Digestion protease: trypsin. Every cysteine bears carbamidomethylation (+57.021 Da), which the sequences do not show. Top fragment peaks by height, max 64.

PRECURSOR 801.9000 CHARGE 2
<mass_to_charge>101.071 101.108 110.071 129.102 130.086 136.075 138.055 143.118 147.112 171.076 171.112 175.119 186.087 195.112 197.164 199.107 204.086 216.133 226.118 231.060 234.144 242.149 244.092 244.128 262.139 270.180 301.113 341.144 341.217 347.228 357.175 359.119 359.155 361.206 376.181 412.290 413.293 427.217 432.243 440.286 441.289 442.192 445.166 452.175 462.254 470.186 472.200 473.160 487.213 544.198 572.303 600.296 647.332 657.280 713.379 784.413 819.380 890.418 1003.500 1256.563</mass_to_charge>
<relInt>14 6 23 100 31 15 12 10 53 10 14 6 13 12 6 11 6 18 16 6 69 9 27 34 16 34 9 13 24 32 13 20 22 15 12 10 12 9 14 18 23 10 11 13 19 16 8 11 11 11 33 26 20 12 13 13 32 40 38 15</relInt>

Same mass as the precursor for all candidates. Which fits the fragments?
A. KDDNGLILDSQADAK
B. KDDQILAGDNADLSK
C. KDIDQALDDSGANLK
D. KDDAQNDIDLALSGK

Answer: B
Ion matches (b and y): 4 for A, 15 for B, 6 for C and 3 for D.

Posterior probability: 99%
Marked peaks: 101.07 (Imm-Q), 101.11 (a1), 129.10 (y1-H2O), 130.09 (y1-NH3), 147.11 (y1), 186.09 (int NA), 216.13 (a2), 226.12 (b2-H2O), 231.06 (int DD), 234.14 (y2), 242.15 (int QI), 244.09 (int DQ), 244.13 (b2), 301.11 (int DNA), 341.14 (b3-H2O), 347.23 (y3), 357.18 (int DQI), 359.12 (int DDQ), 359.16 (b3), 462.25 (y4), 470.19 (b4-NH3), 472.20 (int DDQI), 487.21 (b4), 572.30 (a5), 600.30 (b5), 647.33 (y6), 713.38 (b6), 784.41 (b7), 819.38 (y8), 890.42 (y9), 1003.50 (y10), 1256.56 (b12)